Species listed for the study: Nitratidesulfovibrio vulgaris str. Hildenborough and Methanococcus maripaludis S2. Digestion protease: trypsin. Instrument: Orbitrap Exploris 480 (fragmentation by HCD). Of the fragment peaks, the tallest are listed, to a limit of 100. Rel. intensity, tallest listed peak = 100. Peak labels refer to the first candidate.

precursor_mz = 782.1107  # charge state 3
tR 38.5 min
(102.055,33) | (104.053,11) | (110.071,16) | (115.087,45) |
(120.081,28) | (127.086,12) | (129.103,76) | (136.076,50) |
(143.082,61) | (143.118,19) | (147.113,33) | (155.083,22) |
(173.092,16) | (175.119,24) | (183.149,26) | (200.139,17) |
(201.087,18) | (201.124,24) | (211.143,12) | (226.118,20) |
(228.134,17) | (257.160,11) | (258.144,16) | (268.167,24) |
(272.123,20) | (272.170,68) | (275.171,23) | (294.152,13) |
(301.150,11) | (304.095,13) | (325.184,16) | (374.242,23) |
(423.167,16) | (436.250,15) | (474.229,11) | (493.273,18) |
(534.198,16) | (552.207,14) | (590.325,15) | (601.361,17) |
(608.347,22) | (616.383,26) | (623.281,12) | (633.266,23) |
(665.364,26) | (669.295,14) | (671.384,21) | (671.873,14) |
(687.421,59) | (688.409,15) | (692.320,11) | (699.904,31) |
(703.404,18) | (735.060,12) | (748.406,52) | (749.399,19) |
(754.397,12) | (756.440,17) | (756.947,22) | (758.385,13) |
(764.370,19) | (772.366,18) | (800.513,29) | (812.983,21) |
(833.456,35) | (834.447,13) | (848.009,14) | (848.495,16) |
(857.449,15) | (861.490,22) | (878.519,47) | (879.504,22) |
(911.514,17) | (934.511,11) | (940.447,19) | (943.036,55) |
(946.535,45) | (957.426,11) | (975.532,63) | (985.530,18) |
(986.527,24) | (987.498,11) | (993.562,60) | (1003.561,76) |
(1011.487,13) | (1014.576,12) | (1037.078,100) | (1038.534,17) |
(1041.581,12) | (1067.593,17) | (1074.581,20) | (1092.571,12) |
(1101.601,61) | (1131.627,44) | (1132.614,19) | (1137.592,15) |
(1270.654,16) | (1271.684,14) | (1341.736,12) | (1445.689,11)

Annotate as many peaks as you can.
147.113 y1 +K, 275.171 y2 +Q, 374.242 y3 +V, 601.361 y5 +QV, 748.406 y6 +M[Oxidation], 861.490 y7 +I, 975.532 y8 +N, 1074.581 y9 +V, 1131.627 y10 +G, 1341.736 y12 +PL, 671.384 y12^2, 699.904 y13^2 +G, 756.440 y14^2 +I, 173.092 b2 +AT, 301.150 b4 +AG, 608.347 b7 +PPL, 665.364 b8 +G, 833.456 b10 +PA, 946.535 b11 +I, 1003.561 b12 +G, 129.103 y1-H2O, 257.160 y2-H2O, 258.144 y2-NH3, 155.083 b2-H2O, 226.118 b3-H2O, 590.325 b7-H2O, 985.530 b12-H2O, 268.167 internal PLG, 104.053 immonium M, 756.947 y14^2+i

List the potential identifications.
ATAGPPLGPAIGPLGVNIM[Oxidation]QVVQK
Estimated confidence: 99%

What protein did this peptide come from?
Large ribosomal subunit protein uL11 (rpl11, P62445, Methanococcus maripaludis), residues 15 to 38.

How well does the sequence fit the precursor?
The calculated m/z comes out at 782.1068, for an error of +5.0 ppm.

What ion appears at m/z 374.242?
m/z 374.242: y3, the last 3 residues (VQK), charge 1+.

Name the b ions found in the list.
b2, b4, b7, b8, b10, b11 and b12.